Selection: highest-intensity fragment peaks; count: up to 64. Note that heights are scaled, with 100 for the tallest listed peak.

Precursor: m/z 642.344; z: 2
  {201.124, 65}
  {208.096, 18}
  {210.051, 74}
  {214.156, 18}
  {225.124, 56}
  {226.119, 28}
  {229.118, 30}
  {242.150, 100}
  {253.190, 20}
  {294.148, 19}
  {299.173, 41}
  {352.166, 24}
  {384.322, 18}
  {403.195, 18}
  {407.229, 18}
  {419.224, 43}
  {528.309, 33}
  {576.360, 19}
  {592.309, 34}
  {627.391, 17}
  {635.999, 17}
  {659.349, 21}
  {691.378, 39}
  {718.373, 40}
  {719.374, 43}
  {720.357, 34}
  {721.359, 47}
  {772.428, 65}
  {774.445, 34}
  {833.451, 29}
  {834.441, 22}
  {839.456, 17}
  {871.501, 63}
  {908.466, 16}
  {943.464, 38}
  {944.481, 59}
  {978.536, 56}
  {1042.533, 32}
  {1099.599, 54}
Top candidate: LQGFFVGQLM[Oxidation]K
Estimated probability: 99%
Other contenders: none
Chemical formula: C60H94N14O15S
Share of listed intensity explained: 36%
Bonds covered: 6 of 10
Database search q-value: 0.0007
From protein: Aspartyl/glutamyl-tRNA(Asn/Gln) amidotransferase subunit B (gatB, B1XKN8)
Order taken from the database: L1-Q2, G7-Q8, M10-K11
Annotation:
242.150,b2
225.124,b2-17
978.536,y9-64
299.173,b3
691.378,y6
592.309,y5
774.445,y7-64
528.309,y5-64
1042.533,y9
352.166,GFF internal
294.148,y2
407.229,y3
214.156,a2

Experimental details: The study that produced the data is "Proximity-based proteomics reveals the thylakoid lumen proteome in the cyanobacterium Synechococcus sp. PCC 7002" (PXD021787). The study's record names Synechococcus sp. and Picosynechococcus sp. PCC 7002. Recorded for this sample: strain: PCC 7002; material: cells; medium: A+ medium, 37 °C, continuous light; treatment: biotin-phenol 2.5 mM 30 min then H2O2 10 mM 1 min (APEX2 labelling); extract: streptavidin enrichment of biotinylated proteins, on-bead trypsin digest. The protein sample was treated with trypsin for digestion. The measurements were made on Q Exactive HF-X. Multiply charged fragments may be listed at their singly charged m/z, since the data were charge-deconvoluted.